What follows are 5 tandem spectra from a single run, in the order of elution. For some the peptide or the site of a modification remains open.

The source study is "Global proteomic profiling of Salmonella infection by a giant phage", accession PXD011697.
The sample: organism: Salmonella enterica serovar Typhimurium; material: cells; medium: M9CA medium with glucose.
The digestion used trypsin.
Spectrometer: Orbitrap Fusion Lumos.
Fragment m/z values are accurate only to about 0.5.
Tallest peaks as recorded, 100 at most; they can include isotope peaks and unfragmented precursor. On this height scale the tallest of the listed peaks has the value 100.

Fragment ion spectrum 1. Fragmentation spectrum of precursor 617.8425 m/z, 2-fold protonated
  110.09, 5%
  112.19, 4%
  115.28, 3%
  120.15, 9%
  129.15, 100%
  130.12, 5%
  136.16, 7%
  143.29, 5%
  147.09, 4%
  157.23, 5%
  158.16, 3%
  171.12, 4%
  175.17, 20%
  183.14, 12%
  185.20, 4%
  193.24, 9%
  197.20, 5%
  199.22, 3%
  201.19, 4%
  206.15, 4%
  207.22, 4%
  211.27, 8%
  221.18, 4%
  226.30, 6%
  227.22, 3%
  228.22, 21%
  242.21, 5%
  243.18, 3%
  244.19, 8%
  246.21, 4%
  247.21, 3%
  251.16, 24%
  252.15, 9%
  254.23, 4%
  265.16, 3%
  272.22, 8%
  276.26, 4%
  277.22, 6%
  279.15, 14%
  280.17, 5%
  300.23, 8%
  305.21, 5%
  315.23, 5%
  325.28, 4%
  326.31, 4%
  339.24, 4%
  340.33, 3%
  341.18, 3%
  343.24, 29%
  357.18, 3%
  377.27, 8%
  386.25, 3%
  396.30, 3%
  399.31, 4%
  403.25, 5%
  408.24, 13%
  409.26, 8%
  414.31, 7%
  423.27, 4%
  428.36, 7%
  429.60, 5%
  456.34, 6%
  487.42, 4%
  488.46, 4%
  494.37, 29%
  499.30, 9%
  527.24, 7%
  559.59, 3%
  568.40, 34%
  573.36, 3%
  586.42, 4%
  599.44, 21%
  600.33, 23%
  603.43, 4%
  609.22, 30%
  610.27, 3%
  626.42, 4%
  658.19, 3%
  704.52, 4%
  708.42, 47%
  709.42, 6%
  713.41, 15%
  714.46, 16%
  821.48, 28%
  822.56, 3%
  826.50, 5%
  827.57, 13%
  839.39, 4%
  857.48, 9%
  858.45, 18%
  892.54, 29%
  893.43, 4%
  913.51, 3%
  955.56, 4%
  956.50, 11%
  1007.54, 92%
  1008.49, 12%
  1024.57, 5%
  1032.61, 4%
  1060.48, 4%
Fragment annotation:
m/z 120.15: immonium F
m/z 175.17: y1
m/z 211.27: b2-NH3
m/z 228.22: b2
m/z 276.26: y2
m/z 315.23: a3
m/z 325.28: b3-H2O
m/z 343.24: b3
m/z 386.25: a4
m/z 396.30: b4-H2O
m/z 414.31: b4
m/z 423.27: y3
m/z 494.37: y4
m/z 568.40: y10^2+
m/z 626.42: b6
m/z 708.42: y6
m/z 709.42: y6 iso1
m/z 713.41: a7
m/z 821.48: y7
m/z 822.56: y7 iso1
m/z 892.54: y8
m/z 893.43: y8 iso1
m/z 1007.54: y9
m/z 1008.49: y9 iso1
m/z 1032.61: a10
Peptide matches:
#1 VKDAIVDAFTR [near certain, 99%]
Error: -1.0 ppm
Cleavages seen: 10 of 10
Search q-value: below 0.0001

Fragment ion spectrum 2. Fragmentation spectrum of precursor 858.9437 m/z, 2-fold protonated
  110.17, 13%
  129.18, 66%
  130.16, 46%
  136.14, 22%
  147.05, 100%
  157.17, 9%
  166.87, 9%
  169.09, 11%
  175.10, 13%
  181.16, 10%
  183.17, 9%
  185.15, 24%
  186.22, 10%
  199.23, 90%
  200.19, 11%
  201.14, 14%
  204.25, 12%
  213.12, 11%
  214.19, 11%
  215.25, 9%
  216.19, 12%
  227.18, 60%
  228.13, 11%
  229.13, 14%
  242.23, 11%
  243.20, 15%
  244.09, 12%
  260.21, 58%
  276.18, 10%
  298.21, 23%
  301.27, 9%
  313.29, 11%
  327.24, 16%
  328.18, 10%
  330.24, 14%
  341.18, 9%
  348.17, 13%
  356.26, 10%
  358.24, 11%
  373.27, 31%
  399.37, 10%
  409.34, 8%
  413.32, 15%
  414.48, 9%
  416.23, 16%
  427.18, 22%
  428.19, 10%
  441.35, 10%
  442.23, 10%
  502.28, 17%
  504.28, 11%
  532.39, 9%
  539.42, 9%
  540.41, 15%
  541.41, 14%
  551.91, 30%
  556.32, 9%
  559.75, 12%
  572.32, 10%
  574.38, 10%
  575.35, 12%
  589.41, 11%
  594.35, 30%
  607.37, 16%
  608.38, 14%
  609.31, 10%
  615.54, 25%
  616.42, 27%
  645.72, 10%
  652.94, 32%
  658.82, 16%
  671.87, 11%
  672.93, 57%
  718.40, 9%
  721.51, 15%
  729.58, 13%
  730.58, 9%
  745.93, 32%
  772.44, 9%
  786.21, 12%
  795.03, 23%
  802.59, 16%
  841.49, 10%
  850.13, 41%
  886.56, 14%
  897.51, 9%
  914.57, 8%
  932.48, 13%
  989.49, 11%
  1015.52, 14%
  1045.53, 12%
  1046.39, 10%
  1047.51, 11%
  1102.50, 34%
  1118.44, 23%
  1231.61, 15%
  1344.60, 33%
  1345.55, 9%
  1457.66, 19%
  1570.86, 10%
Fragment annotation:
m/z 129.18: y1-H2O
m/z 147.05: y1
m/z 199.23: a2
m/z 227.18: b2
m/z 242.23: y2-H2O
m/z 243.20: y2-NH3
m/z 260.21: y2
m/z 298.21: b3
m/z 356.26: y3-NH3
m/z 373.27: y3
m/z 413.32: b4
m/z 502.28: y4
m/z 551.91: b9^2+
m/z 615.54: y5
m/z 652.94: y10^2+
m/z 672.93: b11^2+
m/z 745.93: y12^2+
m/z 802.59: y13^2+
m/z 850.13: precursor-H2O^2+
m/z 886.56: y7
m/z 1015.52: y8
m/z 1102.50: b9
m/z 1344.60: b11
m/z 1345.55: b11 iso1
m/z 1457.66: b12
m/z 1570.86: b13
Peptide matches:
#1 LLADC[Carbamidomethyl]EERDIELIK [likely, 65%]
#2 LLADC[Carbamidomethyl]EERDLELIK [long shot, 30%]

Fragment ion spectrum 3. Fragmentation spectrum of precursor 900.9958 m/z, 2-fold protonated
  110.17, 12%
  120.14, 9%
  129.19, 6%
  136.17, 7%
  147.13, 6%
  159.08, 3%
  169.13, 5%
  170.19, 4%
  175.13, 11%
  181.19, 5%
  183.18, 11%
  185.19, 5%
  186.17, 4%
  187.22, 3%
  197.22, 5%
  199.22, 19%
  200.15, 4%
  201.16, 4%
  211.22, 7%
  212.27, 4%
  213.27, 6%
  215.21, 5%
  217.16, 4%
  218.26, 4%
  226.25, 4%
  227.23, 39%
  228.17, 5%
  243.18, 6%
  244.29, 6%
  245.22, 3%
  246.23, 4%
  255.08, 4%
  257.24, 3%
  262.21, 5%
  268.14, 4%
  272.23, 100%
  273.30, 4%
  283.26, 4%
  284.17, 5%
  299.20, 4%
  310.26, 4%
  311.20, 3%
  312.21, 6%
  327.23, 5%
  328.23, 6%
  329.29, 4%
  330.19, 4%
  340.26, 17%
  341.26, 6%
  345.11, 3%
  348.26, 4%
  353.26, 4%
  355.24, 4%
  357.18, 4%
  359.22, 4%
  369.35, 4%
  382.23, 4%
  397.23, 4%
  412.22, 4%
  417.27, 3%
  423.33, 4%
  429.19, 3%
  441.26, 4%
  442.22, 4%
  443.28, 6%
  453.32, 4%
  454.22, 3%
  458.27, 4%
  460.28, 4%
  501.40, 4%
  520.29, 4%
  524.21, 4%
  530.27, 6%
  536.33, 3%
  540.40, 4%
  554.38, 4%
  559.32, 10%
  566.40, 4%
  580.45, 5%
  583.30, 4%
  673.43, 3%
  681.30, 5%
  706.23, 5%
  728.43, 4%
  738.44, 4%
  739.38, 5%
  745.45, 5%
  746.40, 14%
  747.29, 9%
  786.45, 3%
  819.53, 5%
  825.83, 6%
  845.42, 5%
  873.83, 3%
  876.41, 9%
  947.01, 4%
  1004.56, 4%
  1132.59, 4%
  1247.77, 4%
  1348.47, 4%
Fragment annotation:
m/z 120.14: immonium F
m/z 175.13: y1
m/z 199.22: a2
m/z 227.23: b2
m/z 272.23: y2
m/z 312.21: a3
m/z 340.26: b3
m/z 441.26: y4-NH3
m/z 453.32: b4
m/z 458.27: y4
m/z 536.33: b5-H2O
m/z 554.38: b5
m/z 559.32: y5
m/z 819.53: y7
m/z 876.41: y8
m/z 1004.56: y9
m/z 1132.59: y10
Peptide matches:
#1 LLLLTDQQGLFTADPR [near certain, 99%]
Error: -0.6 ppm
Cleavages seen: 12 of 15
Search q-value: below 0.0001

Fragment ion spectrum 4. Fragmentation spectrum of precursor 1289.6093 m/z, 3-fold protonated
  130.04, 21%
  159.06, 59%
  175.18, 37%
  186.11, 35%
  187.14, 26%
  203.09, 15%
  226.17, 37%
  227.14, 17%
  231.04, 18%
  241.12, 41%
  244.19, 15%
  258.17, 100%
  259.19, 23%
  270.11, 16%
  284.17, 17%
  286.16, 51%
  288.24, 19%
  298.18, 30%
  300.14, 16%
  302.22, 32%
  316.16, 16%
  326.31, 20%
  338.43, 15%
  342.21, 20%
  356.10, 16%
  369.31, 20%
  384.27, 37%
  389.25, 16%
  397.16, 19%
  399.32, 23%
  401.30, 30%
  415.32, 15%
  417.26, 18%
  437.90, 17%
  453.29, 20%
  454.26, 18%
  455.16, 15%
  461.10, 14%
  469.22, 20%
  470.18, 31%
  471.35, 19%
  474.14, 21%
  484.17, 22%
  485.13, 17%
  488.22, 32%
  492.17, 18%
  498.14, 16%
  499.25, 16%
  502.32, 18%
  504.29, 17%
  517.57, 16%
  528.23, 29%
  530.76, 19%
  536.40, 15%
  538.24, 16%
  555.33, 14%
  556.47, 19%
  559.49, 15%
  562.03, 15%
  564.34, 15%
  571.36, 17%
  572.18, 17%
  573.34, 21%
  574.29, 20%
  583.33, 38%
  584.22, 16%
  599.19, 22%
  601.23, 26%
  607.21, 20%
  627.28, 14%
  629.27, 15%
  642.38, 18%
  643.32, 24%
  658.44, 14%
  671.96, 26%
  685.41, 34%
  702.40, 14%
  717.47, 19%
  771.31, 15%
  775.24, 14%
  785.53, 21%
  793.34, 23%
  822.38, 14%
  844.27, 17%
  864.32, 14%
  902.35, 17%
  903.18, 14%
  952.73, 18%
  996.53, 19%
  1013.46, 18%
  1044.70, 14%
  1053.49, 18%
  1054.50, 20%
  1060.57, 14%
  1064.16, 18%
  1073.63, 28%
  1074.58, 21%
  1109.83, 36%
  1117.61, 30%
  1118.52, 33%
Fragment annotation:
m/z 159.06: immonium W
m/z 175.18: y1
m/z 258.17: a2
m/z 286.16: b2
m/z 389.25: y3
m/z 470.18: b4-H2O
m/z 488.22: b4
m/z 536.40: y4
m/z 559.49: y11^2+
m/z 573.34: a5
m/z 583.33: b5-H2O
m/z 584.22: b5-H2O iso1
m/z 601.23: b5
m/z 702.40: b6
m/z 793.34: y7
m/z 902.35: b8
m/z 1060.57: y10
m/z 1073.63: y20^2+
m/z 1117.61: y11
Peptide matches:
#1 WVDSITEAWAM[Oxidation]DNDAPKPYQAGTWGPVASVAM[Oxidation]ITR [very likely, 90%]
Error: -0.5 ppm
Cleavages seen: 12 of 34
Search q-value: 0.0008

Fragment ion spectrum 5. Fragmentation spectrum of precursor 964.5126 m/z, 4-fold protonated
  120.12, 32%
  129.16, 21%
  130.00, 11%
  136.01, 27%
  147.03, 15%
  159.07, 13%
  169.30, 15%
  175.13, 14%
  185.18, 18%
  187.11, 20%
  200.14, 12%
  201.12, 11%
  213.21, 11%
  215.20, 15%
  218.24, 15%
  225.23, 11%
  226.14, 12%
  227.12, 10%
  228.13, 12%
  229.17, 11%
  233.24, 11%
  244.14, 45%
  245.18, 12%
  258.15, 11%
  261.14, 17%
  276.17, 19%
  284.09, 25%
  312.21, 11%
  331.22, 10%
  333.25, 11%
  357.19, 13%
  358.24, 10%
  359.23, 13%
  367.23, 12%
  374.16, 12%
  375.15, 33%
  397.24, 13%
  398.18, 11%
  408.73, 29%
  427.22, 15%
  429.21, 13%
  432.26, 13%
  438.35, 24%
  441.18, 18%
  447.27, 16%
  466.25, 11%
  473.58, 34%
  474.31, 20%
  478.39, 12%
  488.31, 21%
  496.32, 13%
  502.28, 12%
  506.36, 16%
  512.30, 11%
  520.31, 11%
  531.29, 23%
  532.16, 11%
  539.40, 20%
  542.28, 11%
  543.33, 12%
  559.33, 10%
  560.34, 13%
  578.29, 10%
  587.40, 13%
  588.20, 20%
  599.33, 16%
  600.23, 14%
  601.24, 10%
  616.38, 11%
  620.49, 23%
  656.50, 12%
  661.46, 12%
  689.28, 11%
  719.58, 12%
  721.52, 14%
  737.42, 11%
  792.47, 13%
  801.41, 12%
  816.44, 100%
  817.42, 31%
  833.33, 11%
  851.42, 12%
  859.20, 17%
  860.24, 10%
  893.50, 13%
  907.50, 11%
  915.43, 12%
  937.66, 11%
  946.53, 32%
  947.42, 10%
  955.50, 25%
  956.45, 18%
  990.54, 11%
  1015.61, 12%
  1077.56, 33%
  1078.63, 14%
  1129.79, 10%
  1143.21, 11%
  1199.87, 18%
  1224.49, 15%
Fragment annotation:
m/z 120.12: immonium F
m/z 147.03: y1
m/z 185.18: b2
m/z 200.14: y2-H2O
m/z 218.24: y2
m/z 228.13: a3
m/z 333.25: y3
m/z 375.15: b4-H2O
m/z 432.26: y4
m/z 488.31: b5-H2O
m/z 506.36: b5
m/z 539.40: b12^2+
m/z 620.49: b7 or y6
m/z 661.46: b14^2+
m/z 719.58: y7
m/z 721.52: b8
m/z 792.47: b9
m/z 816.44: y8
m/z 817.42: y8 iso1
m/z 893.50: b10
m/z 915.43: y9
m/z 946.53: b11-H2O
m/z 947.42: b11-H2O iso1
m/z 1077.56: b12
m/z 1078.63: b12 iso1
m/z 1143.21: b25^2+
m/z 1199.87: b26^2+
Peptide matches:
#1 AIAHLGGTATAIFPAGGATGEHLVALLADENVPVSTVDAK [very likely, 90%]
Error: -0.0 ppm
Cleavages seen: 16 of 39
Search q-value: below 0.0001